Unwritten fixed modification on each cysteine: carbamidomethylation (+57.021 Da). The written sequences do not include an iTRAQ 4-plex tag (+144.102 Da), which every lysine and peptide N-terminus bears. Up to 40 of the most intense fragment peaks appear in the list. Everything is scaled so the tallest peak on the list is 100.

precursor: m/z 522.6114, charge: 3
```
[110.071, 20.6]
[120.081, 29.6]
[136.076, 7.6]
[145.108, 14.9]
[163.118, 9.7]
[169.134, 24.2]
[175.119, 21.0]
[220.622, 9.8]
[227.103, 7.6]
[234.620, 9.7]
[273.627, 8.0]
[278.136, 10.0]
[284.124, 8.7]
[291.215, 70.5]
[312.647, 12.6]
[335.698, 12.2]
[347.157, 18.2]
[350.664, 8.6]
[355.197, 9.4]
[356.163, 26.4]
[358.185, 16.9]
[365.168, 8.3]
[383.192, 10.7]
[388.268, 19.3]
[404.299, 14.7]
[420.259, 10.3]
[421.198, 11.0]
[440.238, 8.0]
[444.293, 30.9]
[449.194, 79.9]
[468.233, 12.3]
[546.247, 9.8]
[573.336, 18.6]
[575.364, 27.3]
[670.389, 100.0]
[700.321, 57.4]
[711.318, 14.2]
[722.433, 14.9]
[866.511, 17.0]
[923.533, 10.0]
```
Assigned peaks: 175.119 (y1 +R); 444.293 (y4 +GVI); 573.336 (y5 +E); 670.389 (y6 +P); 335.698 (y6++); 866.511 (y8 +PV); 923.533 (y9 +G); 449.194 (b3 +GSC); 546.247 (b4 +P); 700.321 (b6 +PG); 421.198 (a3); 227.103 (PE internal); 284.124 (PEG internal); 383.192 (VPEG internal); 145.108 (cleaved tag)
Proposed peptides:
  GSCPPGPVPEGVIR: almost certain
Calculated monoisotopic mass: 1564.8153 Da
Share of listed intensity explained: 49%
Bonds covered: 8 of 13
Protein: Glutathione S-transferase omega-2 (Gsto2, Q8K2Q2)
Residues: 12-25
Organism: Mus musculus

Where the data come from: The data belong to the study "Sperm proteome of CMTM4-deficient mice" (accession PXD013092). This one is from Mus musculus. Protein digestion was performed with trypsin. Acquisition was done on Q Exactive.